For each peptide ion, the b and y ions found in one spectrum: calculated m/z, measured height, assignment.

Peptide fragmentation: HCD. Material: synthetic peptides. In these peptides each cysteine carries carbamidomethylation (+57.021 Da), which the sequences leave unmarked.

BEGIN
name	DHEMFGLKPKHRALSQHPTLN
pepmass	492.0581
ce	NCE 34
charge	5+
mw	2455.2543
133.061	1.000 y1+
253.093	0.450 b2+
382.136	0.246 b3+
625.993	0.143 b16+++
671.679	0.125 b17+++
513.176	0.093 b4+
554.296	0.075 b14+++
938.486	0.073 b16++
717.266	0.053 b6+
830.350	0.047 b7+
583.307	0.020 b15+++
500.279	0.019 y13+++
246.145	0.011 y2+
END

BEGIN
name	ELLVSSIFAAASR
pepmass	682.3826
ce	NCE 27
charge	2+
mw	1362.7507
909.479	1.000 y9+
243.134	0.442 b2+
1008.547	0.398 y10+
356.218	0.389 b3+
622.331	0.371 y6+
822.447	0.270 y8+
1121.631	0.148 y11+
735.415	0.146 y7+
475.262	0.125 y5+
404.225	0.086 y4+
455.286	0.085 b4+
333.188	0.063 y3+
262.151	0.036 y2+
542.318	0.025 b5+
561.319	0.018 y11++
629.350	0.015 b6+
175.119	0.014 y1+
742.435	0.008 b7+
504.777	0.008 y10++
889.503	0.005 b8+
960.540	0.002 b9+
368.211	0.002 y7++
311.669	0.002 y6++
411.727	0.002 y8++
1102.614	0.002 b11+
END

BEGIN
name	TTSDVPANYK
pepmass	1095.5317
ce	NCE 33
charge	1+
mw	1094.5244
592.309	1.000 y5+
405.162	0.161 b4+
424.219	0.147 y3+
691.377	0.135 y6+
504.230	0.052 b5+
203.103	0.052 b2+
310.176	0.050 y2+
495.256	0.047 y4+
949.426	0.031 b9+
893.436	0.030 y8+
147.113	0.017 y1+
806.404	0.016 y7+
786.363	0.014 b8+
601.283	0.011 b6+
672.320	0.009 b7+
END

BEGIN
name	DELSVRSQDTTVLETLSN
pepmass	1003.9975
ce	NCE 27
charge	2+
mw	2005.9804
1331.644	1.000 b12+
666.326	0.643 b12++
722.868	0.621 b13++
837.913	0.508 b15++
937.971	0.409 b17++
787.389	0.403 b14++
787.394	0.403 b7+
220.093	0.336 y2+
1232.575	0.326 b11+
1131.528	0.275 b10+
1030.480	0.218 b9+
1444.728	0.212 b13+
616.791	0.207 b11++
915.453	0.195 b8+
245.077	0.192 b2+
333.177	0.190 y3+
434.225	0.173 y4+
676.351	0.164 y6+
700.362	0.159 b6+
358.161	0.138 b3+
563.267	0.127 y5+
133.061	0.122 y1+
END

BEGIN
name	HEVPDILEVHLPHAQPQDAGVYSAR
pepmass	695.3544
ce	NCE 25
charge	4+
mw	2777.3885
532.262	1.000 y10++
572.634	0.691 b15+++
691.341	0.555 b6+
858.447	0.350 b15++
838.405	0.240 y8+
686.013	0.227 b18+++
1063.517	0.205 y10+
805.408	0.200 y15++
267.109	0.190 b2+
652.341	0.186 y6+
366.177	0.169 b3+
723.378	0.165 y7+
709.692	0.140 b19+++
873.937	0.140 y16++
647.671	0.132 b17+++
585.301	0.120 b10++
496.251	0.119 y4+
748.866	0.098 y14++
578.257	0.096 b5+
838.103	0.093 y23+++
805.080	0.089 y22+++
794.418	0.082 b14++
728.699	0.081 b20+++
933.468	0.079 b8+
582.961	0.079 y16+++
402.716	0.078 b7++
758.899	0.075 b13++
615.983	0.070 y17+++
467.237	0.066 b8++
641.843	0.064 b11++
734.387	0.057 y20+++
529.947	0.057 b14+++
804.425	0.052 b7+
506.268	0.048 b13+++
923.471	0.047 y17++
987.993	0.040 y18++
1032.536	0.039 b9+
881.117	0.036 y24+++
595.320	0.034 y5+
658.998	0.032 y18+++
690.370	0.031 b12++
966.464	0.031 y9+
761.722	0.031 b21+++
333.188	0.028 y3+
604.985	0.026 b16+++
696.692	0.019 y19+++
1282.679	0.019 b11+
346.174	0.018 b6++
516.772	0.018 b9++
175.119	0.017 y1+
631.810	0.014 y12++
1044.535	0.011 y19++
1496.724	0.011 y14+
772.729	0.010 y21+++
483.736	0.006 y9++
298.164	0.005 y5++
246.156	0.005 y2+
289.632	0.005 b5++
END

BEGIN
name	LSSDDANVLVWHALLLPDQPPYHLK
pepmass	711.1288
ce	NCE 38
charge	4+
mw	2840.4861
754.425	1.000 y6+
657.372	0.389 y5+
201.123	0.307 b2+
1094.563	0.303 y9+
377.716	0.263 y6++
397.256	0.207 y3+
547.785	0.094 y9++
260.197	0.094 y2+
147.113	0.081 y1+
560.319	0.077 y4+
997.510	0.070 y8+
704.846	0.067 b13++
882.483	0.063 y7+
1207.647	0.053 y10+
802.358	0.050 b8+
703.289	0.045 b7+
518.209	0.043 b5+
821.459	0.041 y14++
329.190	0.039 y5++
761.388	0.036 b14++
1408.686	0.035 b13+
1320.731	0.035 y11+
403.182	0.033 b4+
669.328	0.029 b12++
1521.770	0.029 b14+
914.499	0.028 y15++
1433.815	0.022 y12+
589.246	0.018 b6+
END